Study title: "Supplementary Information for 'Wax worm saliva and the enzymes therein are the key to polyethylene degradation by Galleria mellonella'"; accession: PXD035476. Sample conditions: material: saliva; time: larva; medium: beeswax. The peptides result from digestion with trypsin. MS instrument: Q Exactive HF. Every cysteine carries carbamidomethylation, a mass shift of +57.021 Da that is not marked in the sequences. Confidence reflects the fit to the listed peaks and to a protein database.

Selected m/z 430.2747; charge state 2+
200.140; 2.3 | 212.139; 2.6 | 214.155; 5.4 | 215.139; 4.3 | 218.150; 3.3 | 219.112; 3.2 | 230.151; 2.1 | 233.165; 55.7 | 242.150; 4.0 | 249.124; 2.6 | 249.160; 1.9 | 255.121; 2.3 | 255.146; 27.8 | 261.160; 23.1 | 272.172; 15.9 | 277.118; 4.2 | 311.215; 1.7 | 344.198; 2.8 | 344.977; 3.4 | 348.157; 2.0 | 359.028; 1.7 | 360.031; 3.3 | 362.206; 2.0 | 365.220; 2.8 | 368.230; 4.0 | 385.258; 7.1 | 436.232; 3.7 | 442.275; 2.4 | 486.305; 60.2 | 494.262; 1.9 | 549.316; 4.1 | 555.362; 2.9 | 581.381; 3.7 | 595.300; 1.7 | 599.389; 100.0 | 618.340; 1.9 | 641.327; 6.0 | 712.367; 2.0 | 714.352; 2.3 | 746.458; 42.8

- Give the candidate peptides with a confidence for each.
  IFITIPR
Estimated confidence: almost certain

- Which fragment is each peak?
  y(2)+: 272.17
y(3)+: 385.26
y(4)+: 486.31
y(5)+: 599.39
y(6)+: 746.46
b(2)+: 261.16
y(2)-NH3+: 255.15
y(3)-NH3+: 368.23
y(5)-H2O+: 581.38
y(6)-NH3++: 365.22
a(2)+: 233.17
int(IT): 215.14
int(FIT-H2O): 344.20
int(FIT): 362.21

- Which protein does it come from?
  Protein yellow-like isoform X1 (LOC113512533, A0A6J1WEQ1), residues 108 to 114.

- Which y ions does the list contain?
  y2, y3, y4, y5 and y6.

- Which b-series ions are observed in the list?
  b2.